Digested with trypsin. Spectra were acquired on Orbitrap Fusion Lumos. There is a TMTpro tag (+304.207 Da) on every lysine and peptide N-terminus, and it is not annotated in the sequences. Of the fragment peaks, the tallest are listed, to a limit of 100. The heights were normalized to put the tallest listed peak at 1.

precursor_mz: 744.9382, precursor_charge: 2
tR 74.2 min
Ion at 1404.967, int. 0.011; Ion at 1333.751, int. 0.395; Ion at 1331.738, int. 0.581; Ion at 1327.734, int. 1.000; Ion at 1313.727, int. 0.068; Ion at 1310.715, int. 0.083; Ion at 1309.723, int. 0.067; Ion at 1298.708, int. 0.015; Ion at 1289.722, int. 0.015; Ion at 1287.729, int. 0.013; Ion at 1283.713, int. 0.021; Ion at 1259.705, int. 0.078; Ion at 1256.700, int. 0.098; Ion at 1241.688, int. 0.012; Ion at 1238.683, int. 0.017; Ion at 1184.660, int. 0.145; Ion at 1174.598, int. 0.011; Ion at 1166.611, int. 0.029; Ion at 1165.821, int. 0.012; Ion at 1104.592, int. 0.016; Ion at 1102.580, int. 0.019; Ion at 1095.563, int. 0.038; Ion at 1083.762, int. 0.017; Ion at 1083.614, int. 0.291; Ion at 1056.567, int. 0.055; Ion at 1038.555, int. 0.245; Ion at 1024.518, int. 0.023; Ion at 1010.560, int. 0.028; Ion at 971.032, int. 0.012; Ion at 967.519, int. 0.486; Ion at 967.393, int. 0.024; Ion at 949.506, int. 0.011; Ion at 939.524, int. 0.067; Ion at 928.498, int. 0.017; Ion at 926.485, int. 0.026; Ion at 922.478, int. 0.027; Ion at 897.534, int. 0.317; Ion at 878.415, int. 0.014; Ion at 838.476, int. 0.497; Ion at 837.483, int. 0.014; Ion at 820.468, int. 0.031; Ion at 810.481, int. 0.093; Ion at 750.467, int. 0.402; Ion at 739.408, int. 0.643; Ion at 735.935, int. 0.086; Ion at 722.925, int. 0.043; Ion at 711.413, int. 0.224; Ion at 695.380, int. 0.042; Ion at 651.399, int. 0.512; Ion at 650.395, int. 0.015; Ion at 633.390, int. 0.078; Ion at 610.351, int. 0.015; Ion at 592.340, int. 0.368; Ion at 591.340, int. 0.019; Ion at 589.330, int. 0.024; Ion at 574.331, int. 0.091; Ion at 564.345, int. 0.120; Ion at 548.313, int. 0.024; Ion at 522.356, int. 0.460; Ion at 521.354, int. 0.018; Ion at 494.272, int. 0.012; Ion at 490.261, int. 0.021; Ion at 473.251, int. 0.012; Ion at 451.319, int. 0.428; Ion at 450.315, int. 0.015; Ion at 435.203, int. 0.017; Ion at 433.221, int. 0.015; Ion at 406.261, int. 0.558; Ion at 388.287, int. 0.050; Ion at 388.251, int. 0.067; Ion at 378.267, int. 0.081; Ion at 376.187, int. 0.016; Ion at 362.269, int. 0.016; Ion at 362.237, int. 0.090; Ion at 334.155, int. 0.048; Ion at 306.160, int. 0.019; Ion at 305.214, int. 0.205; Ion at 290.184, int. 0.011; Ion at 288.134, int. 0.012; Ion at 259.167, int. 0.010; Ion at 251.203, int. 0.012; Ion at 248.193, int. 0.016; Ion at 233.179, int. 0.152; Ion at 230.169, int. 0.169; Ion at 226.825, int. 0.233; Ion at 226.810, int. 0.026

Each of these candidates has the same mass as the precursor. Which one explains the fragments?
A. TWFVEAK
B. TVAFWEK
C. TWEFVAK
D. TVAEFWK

Candidate A, TWFVEAK. Matched b and y ions: 12 for A, 4 for B, 8 for C and 4 for D.

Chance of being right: 99%
Fragment matches:
451.319 y1
522.356 y2
651.399 y3
750.467 y4
897.534 y5
1083.614 y6
406.261 b1
592.340 b2
739.408 b3
838.476 b4
967.519 b5
1038.555 b6
633.390 y3-H2O
574.331 b2-H2O
820.468 b4-H2O
949.506 b5-H2O
378.267 a1
564.345 a2
711.413 a3
810.481 a4
939.524 a5
1010.560 a6
735.935 precursor-H2O²⁺
306.160 internal WF-CO
334.155 internal WF
376.187 internal FVE
433.221 internal WFV
305.214 tag ion